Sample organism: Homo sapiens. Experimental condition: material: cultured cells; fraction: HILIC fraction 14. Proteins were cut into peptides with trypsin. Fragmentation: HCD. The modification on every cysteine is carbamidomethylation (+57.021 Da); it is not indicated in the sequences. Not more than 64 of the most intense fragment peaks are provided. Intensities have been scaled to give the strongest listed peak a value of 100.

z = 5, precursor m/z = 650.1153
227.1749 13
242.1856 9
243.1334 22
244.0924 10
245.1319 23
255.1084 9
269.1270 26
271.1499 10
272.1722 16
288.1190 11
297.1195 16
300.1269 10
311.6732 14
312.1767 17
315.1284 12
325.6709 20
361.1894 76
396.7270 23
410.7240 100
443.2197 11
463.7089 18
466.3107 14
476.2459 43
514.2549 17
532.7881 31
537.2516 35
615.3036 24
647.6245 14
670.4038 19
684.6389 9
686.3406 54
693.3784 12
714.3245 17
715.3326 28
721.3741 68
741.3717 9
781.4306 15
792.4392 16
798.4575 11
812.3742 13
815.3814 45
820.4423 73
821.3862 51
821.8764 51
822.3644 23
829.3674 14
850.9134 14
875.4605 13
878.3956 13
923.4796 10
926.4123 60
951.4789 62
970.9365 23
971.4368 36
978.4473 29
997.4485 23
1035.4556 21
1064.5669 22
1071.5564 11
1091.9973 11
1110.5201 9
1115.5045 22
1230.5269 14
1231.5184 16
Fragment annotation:
410.72: b7++
361.19: b6++
820.44: b7
721.37: b6
951.48: b8
686.34: y6
815.38: y7
476.25: b8++
971.44: y18++ iso1
537.25: b4
532.79: b9++
978.45: y8
715.33: y12++
269.13: b4++
615.30: y5
970.94: y18++
245.13: internal-ML
243.13: internal-EI
1064.57: b9
1115.50: y9
1035.46: y19++
325.67: b5++
312.18: y2
514.25: y4
1230.53: y10
647.62: y18+++
227.17: internal-LL
878.40: y15++
812.37: y14-H2O++
693.38: a6
315.13: internal-EGGA
443.22: y3
1092.00: y20++
244.09: internal-EGG
271.15: b2
Ranking: {"NRHEIAVMLLEGGANPDAKDHYEATAMHR": "confident"}
Molecular formula: C137H216N44O44S2 | Calculated monoisotopic mass: 3245.5458 Da | Error: -1.8 ppm | Explained intensity: 66% | From protein: 26S proteasome non-ATPase regulatory subunit 10 (PSMD10, O75832) | Taxon: Homo sapiens | Residues whose order the peaks leave open: N1-R2, H3-E4, G12-A14, N15-D17, A18-K19, H28-R29